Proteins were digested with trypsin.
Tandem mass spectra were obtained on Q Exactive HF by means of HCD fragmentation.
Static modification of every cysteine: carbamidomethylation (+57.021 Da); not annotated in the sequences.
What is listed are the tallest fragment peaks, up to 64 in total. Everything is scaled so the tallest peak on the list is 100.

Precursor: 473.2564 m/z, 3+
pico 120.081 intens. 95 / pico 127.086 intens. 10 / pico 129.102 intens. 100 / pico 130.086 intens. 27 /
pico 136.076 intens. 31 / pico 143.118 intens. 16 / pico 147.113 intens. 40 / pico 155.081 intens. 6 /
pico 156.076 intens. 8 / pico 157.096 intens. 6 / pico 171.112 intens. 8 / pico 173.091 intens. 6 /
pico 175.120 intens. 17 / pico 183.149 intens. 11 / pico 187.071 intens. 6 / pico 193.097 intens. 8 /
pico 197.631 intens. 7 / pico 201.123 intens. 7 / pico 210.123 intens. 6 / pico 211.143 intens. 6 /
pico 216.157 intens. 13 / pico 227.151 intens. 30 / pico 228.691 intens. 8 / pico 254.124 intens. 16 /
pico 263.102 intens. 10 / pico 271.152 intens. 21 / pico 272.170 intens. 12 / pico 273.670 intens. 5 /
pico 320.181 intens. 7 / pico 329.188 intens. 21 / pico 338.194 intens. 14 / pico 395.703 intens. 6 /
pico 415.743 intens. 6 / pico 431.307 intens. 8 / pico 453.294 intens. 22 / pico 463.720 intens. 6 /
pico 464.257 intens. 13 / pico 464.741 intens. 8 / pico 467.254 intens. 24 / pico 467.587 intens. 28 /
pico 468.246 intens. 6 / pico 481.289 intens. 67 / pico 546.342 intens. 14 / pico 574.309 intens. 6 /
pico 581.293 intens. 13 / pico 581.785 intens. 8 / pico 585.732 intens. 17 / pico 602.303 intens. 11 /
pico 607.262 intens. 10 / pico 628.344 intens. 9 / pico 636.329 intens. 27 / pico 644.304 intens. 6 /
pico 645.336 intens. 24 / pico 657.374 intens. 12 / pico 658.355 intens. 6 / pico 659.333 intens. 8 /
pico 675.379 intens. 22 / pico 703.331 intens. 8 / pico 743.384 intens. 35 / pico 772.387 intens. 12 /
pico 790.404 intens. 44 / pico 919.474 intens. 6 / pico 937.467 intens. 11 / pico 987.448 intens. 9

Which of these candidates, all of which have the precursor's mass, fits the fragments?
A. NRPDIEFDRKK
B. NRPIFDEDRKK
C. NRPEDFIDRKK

B, i.e. NRPIFDEDRKK.

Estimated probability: 0.99
Ion assignments:
120.081  Imm-F
129.102  y1-18
130.086  y1-17
147.113  y1
183.149  internal-PI-28
211.143  internal-PI
216.157  y3^2
254.124  b2-17
263.102  internal-FD
271.152  b2
273.670  y4^2
329.188  y5-18^2
338.194  y5^2
395.703  y6^2
431.307  y3
453.294  a4
464.257  b4-17
467.254  parent-18^3
467.587  parent-17^3
481.289  b4
546.342  y4
574.309  y9^2
628.344  b5
636.329  b10^2
657.374  y5-18
658.355  y5-17
675.379  y5
743.384  b6
772.387  y6-18
790.404  y6
919.474  y7-18
937.467  y7
987.448  b8